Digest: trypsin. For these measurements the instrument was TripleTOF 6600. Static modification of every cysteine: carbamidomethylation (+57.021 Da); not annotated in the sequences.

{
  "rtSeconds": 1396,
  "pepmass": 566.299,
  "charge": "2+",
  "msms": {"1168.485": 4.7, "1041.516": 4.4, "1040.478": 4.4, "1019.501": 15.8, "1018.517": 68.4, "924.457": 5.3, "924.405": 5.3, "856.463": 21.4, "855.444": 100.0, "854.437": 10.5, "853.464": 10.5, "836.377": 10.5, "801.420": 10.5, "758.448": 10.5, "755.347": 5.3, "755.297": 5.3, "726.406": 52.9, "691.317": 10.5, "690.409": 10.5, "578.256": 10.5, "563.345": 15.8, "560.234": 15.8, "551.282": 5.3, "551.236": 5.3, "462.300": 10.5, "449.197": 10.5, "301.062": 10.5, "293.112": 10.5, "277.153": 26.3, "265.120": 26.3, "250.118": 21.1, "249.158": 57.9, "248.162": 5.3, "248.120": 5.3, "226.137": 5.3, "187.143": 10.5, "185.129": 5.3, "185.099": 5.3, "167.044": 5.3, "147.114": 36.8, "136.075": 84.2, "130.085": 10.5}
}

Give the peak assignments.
{"130.085": "y1-NH3", "136.075": "Imm-Y", "147.114": "y1", "249.158": "a2", "265.120": "internal-YT", "277.153": "b2", "462.300": "y4", "563.345": "y5", "726.406": "y6", "855.444": "y7", "1018.517": "y8"}

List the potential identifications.
IYEYTTTIK
Est. probability: 99%

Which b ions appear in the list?
b2.

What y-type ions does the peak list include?
y1, y4, y5, y6, y7 and y8.